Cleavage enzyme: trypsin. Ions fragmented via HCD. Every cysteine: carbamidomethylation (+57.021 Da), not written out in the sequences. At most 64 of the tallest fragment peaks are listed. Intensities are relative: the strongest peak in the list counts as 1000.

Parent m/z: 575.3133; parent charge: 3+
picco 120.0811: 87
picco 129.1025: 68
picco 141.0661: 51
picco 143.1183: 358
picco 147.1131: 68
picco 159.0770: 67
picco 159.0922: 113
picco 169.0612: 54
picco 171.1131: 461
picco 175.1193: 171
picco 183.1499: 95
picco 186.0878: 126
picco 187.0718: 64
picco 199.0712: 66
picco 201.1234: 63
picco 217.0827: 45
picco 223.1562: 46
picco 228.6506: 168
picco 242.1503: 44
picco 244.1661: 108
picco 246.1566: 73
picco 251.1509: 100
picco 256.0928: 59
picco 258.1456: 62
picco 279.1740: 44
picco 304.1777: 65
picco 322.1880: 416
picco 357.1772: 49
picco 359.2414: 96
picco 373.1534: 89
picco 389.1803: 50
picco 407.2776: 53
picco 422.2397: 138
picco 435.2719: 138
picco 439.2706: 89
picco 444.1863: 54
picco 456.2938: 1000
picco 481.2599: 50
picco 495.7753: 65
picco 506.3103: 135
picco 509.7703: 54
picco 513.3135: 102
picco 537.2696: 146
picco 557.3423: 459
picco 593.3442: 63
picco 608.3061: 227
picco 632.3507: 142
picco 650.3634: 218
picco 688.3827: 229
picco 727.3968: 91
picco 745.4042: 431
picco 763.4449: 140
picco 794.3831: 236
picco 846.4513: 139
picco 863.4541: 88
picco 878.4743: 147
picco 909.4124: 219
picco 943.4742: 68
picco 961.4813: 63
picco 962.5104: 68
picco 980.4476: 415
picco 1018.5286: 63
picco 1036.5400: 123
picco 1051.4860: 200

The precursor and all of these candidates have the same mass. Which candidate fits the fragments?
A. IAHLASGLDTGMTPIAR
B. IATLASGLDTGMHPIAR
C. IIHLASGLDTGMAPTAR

Answer: A

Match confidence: very strong, 99%
Fragment ions: 456.2938 [y4]; 171.1131 [internal GL]; 557.3423 [y5]; 745.4042 [y7]; 322.1880 [b3]; 143.1183 [internal GL-CO]; 688.3827 [y6]; 650.3634 [b7]; 175.1193 [y1]; 228.6506 [y4(2+)]; 878.4743 [b9]; 632.3507 [b7-H2O]; 763.4449 [b8]; 846.4513 [y8]; 435.2719 [b4]; 506.3103 [b5]; 1036.5400 [b11]; 251.1509 [internal HL]; 359.2414 [y3]; 727.3968 [y7-H2O]; 439.2706 [y4-NH3]; 246.1566 [y2]; 943.4742 [y9-H2O]; 159.0770 [internal AS]; 199.0712 [internal DT-H2O]; 304.1777 [b3-H2O]; 593.3442 [b6]; 1018.5286 [b11-H2O]; 961.4813 [y9]; 258.1456 [internal SGL]; 509.7703 [b11-H2O(2+)]; 407.2776 [a4]; 141.0661 [internal AS-H2O]; 481.2599 [b10-H2O(2+)]; 223.1562 [internal HL-CO]; 217.0827 [internal DT]; 279.1740 [y5(2+)]